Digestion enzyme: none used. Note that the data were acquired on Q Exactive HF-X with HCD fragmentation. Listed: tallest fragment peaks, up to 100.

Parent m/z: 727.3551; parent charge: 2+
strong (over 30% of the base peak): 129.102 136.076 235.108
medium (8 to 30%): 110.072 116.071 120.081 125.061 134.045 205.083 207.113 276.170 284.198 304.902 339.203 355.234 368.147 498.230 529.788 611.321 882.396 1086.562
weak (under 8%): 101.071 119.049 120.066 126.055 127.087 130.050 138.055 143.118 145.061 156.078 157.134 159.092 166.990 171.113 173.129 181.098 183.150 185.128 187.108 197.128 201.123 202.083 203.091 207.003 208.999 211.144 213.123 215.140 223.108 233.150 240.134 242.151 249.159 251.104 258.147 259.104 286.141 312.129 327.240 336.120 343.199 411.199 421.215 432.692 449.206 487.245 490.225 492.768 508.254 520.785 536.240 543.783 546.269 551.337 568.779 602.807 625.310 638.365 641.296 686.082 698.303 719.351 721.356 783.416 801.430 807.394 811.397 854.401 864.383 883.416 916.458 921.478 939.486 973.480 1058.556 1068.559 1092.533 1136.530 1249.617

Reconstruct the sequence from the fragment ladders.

Precursor m/z = 727.3551, charge = 2+, neutral mass = 1452.696 Da.

y series | from C-terminus | start H2O + H+ (19.018):
y1 134.045: +115.027 = D
y2 205.083: +71.038 = A
y3 368.147: +163.064 = Y
From the final y ion to the whole peptide (MH+): 1085.56 = a gap of unknown composition

b series, N-terminal residue first, counted from a proton (1.007):
b2 276.170: +275.163 = maybe F + K; order not shown
b4 551.337: +275.167 = maybe F + K; order not shown
b5 638.365: +87.028 = S
b6 801.430: +163.065 = Y
b7 916.458: +115.028 = D
b8 973.480: +57.022 = G
b9 1086.562: +113.082 = L/I
b10 1249.617: +163.055 = Y
The whole peptide (MH+ - H2O) lies 186.08 above the last b ion, matching maybe W, or A + D, or E + G; order not shown

What the steps support is <275.163><275.167>SYDGLYAD; they leave the rest open. I and L are not distinguished.

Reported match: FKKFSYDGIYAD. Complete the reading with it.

FK weighs 275.163, for the gap of 275.163.
KF weighs 275.163, for the gap of 275.167.
Total: 1452.693 Da calculated, 1452.696 Da from the precursor.

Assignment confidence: high
Explained peaks:
136.076	immonium Y
120.081	immonium F
205.083	y2
1086.562	b9
134.045	y1
276.170	b2
368.147	y3
973.480	b8
543.783	b9^2
801.430	b6
1249.617	b10
1068.559	b9-18
625.310	b10^2
916.458	b7
551.337	b4
286.141	int(DGI)
638.365	b5
783.416	b6-18
449.206	int(YDGI)
487.245	b8^2
336.120	int(YDG)